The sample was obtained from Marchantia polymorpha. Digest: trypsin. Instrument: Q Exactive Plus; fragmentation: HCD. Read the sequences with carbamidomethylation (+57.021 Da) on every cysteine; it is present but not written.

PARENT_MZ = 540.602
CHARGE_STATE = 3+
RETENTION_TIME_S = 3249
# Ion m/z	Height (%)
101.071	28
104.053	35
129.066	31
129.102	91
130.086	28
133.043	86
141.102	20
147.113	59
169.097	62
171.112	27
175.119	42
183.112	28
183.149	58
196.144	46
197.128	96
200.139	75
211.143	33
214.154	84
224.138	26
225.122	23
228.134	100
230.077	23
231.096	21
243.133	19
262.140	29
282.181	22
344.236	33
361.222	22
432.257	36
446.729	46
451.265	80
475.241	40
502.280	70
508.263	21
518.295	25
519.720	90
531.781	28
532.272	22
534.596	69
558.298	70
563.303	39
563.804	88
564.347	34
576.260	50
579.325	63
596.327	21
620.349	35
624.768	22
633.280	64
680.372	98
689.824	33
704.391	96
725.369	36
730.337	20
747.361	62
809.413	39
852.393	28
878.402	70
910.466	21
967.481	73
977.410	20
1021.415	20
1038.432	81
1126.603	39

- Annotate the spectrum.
  147.11 is y1 +K, 262.14 is y2 +D, 518.30 is y4 +QK, 747.36 is y6 +ND, 878.40 is y7 +M, 1038.43 is y8 +C, 519.72 is y8 2+, 576.26 is y9 2+ +I, 633.28 is y10 2+ +N, 689.82 is y11 2+ +I, 129.10 is y1-H2O, 130.09 is y1-NH3, 730.34 is y6-NH3, 1021.42 is y8-NH3, 624.77 is y10-NH3 2+, 224.14 is b2-H2O, 225.12 is b2-NH3, 451.27 is b4-H2O, 564.35 is b5-H2O, 725.37 is b6-NH3, 101.07 is a1, 214.15 is a2, 534.60 is parent-H2O 3+, 104.05 is imm M, 133.04 is imm C(cam)

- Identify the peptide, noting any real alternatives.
  QIINICMNDQKDK
How sure: secure, 99%

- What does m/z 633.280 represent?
  m/z 633.280 is assigned as y10 2+, that is, the last 10 residues (NICMNDQKDK), charge 2+.

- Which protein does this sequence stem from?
  Tr-type G domain-containing protein (AXG93_1040s1360, A0A176VGF7), residues 281 to 293.